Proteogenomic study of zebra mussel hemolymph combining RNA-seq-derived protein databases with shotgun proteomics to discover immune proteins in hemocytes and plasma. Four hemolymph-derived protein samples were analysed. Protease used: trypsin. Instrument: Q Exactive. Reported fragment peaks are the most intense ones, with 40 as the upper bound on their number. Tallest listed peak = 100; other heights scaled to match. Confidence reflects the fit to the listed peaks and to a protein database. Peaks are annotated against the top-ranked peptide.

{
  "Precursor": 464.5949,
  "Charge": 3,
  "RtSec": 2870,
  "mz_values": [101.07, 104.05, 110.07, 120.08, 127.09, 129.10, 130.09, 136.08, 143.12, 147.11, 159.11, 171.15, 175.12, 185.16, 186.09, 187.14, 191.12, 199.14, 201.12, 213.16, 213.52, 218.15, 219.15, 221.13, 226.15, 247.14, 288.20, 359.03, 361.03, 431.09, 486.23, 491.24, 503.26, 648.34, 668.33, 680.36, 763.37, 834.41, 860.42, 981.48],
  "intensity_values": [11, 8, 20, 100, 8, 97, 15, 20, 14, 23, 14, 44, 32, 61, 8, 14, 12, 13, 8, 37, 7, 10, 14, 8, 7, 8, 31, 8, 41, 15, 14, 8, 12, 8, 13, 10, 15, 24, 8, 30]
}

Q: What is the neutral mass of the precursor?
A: It comes to 1390.763 Da, via (m/z − 1.00728) × 3.

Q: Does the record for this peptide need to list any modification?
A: None.

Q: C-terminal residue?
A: K, lysine.

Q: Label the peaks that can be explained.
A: 101.07 immonium Q, 104.05 immonium M, 120.08 immonium F, 129.10 y1-H2O, 130.09 y1-NH3, 147.11 y1, 185.16 a2, 213.16 b2, 491.24 y8++, 648.34 y5, 763.37 y6, 834.41 y7, 981.48 y8

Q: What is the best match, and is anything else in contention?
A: VLVVFADNQMKK (99%)